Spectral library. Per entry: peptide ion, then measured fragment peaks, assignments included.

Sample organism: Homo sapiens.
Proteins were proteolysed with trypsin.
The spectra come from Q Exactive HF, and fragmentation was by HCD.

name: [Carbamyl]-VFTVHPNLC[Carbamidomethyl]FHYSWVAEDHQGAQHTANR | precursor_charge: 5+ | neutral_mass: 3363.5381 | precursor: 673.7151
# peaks
120.081[1.00] imm. F
129.102[0.14]
136.076[0.21] imm. Y
143.082[0.24] b1+
159.092[0.21] imm. W
175.119[0.17] y1+
201.123[0.12] int. TV
212.102[0.16] int. PN
217.134[0.39]
219.149[0.14]
221.129[0.13] int. FT-CO
231.113[0.17] int. FT-H2O
237.135[0.18] int. VH
245.129[0.20]
249.124[0.11] int. FT
274.118[0.11] int. SW
290.149[0.15] b2+
330.182[0.12]
338.182[0.18] int. TVH
360.199[0.27] y3+
373.187[0.34] b3-H2O+
461.247[0.56] y4+
472.256[0.14] b4-H2O+
483.231[0.13] y9-NH3++
560.273[0.19] y10++
598.307[0.26] y5+
600.299[0.39]
709.330[0.13]
717.826[0.21] y13++
726.365[0.13] y6+
767.362[0.14] y14++
769.344[0.18] int. PNLC[Carbamidomethyl]FH
837.396[0.11] y8-NH3+
854.423[0.58] y8+
903.918[0.15] y16++
913.419[0.13] y23+++
982.481[0.24] y9+
1005.482[0.14]
1102.538[0.86]
1119.544[0.12] y10+
//
P(correct): 90%

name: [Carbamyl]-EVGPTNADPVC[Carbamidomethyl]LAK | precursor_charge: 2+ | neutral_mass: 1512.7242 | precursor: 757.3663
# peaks
127.087[0.06] int. GP-CO
129.102[0.08] y1-H2O+
130.086[0.05] y1-NH3+
145.061[0.08] a1+
147.113[0.10] y1+
155.081[0.09] int. GP
171.113[0.11] int. PT-CO
173.055[0.38] b1+
181.097[0.05] int. PT-H2O
199.107[0.10] int. PT
218.150[0.15] y2+
226.118[0.05]
238.118[0.06] int. GPT-H2O
256.129[0.08] int. GPT
272.123[0.16] b2+
295.139[0.05] int. PTN-H2O
313.150[0.07] int. PTN
329.143[0.07] b3+
331.233[0.09] y3+
357.159[0.08] int. PVC[Carbamidomethyl]
452.214[0.06]
470.242[0.06] int. PVC[Carbamidomethyl]L
491.264[0.21] y4+
499.213[0.11] int. PTNAD
541.280[0.07] int. PVC[Carbamidomethyl]LA
556.235[0.07]
584.789[0.05] y11-NH3++
593.299[0.25] y11++
613.300[0.06] y12-NH3++
621.809[0.09] y12++
656.305[0.06]
687.384[1.00] y6+
802.411[0.39] y7+
873.449[0.25] y8+
987.491[0.32] y9+
1088.543[0.17] y10+
1098.522[0.05]
1099.510[0.05]
1185.591[0.14] y11+
1242.614[0.11] y12+
//
P(correct): 90%